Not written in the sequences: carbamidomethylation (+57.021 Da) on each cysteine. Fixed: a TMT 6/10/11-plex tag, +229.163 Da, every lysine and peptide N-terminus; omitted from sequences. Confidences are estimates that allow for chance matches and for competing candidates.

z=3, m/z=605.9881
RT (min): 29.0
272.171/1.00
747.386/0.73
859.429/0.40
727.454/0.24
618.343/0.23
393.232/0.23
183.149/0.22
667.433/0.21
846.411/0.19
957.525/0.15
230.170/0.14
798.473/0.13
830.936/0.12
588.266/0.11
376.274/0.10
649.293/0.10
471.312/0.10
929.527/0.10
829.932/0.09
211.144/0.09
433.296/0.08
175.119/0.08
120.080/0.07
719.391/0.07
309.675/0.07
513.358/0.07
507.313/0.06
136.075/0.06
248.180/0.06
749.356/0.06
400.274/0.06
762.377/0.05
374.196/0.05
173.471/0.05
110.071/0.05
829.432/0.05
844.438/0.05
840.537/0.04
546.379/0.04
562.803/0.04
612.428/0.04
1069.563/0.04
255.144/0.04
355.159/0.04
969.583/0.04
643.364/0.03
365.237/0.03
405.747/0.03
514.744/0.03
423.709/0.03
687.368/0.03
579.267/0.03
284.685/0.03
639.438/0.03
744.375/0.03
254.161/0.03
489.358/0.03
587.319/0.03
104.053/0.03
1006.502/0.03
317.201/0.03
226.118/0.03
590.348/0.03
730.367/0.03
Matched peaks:
272.171,y2
747.386,b4
859.429,y7
618.343,b3
393.232,b1
183.149,int(PL-CO)
957.525,b6
230.170,tag ion
588.266,int(PIFDD)
649.293,y5
929.527,a6
211.144,int(PL)
175.119,y1
120.080,imm. F
719.391,a4
136.075,imm. Y
762.377,y6
844.438,b5
1069.563,y9
255.144,y2-NH3
355.159,int(PQE)
365.237,a1
254.161,y2-H2O
226.118,int(PQ)
590.348,a3
Candidate sequences:
1. YPQEPLPIFDDPR	99%
Matched intensity: 62%
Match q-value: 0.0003
Protein: General negative regulator of transcription subunit (CTHT_0046170, G0S9K1)
Organism: Chaetomium thermophilum
Observed mass: 1814.942 Da
Order taken from the database: P2-Q3, F9-D11
Further peaks fit a co-eluting peptide: AVLVDLEPGTMDAVR/3 at m/z 605.67, with b2 400.274, b3 513.358, b4 612.428, b5 727.454, y7 749.356, b6 840.537, y8 846.411, b7 969.583

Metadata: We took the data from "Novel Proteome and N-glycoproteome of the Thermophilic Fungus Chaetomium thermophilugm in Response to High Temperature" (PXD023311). The sample was obtained from Thermochaetoides thermophila. Sample details: strain: CGMCC 3.17990; material: mycelium; medium: CCM medium; time: 3 days growth; temperature: 30, 50 and 55 °C mixed in one TMT set; fraction: 13. Protease: trypsin. The fragmentation method was HCD, and the measurements were made on Q Exactive Plus.